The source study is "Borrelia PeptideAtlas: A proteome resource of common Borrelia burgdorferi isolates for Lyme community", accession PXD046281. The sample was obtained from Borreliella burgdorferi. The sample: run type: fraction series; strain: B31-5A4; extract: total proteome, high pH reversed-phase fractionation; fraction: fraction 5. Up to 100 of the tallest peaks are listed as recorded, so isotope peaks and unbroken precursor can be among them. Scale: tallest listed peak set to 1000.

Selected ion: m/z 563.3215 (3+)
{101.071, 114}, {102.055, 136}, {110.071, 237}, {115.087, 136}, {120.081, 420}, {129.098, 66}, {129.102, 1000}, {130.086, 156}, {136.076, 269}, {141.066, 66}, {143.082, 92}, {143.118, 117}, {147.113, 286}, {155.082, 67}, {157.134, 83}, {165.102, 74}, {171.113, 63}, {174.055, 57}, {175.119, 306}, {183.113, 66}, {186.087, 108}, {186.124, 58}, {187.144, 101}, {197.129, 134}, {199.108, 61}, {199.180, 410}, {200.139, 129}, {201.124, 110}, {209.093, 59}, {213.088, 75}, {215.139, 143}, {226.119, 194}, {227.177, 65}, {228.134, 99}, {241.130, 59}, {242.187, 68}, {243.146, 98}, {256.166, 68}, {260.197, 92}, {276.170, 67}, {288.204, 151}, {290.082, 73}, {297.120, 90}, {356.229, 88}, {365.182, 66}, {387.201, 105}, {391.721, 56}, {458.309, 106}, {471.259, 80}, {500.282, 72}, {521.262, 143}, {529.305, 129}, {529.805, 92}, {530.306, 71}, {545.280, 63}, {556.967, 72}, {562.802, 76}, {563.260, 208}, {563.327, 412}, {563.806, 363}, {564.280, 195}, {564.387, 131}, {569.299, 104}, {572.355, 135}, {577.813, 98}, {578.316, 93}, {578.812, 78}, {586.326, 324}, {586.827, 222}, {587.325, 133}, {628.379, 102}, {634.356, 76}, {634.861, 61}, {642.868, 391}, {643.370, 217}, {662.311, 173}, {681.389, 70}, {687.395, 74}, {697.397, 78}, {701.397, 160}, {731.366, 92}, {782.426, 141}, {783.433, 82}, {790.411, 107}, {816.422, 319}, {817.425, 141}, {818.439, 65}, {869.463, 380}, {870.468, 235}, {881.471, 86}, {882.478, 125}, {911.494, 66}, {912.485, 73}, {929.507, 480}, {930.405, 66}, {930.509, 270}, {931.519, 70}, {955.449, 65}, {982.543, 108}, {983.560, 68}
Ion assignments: nothing assigned
Peptide: unassigned
Observed mass: 1686.943 Da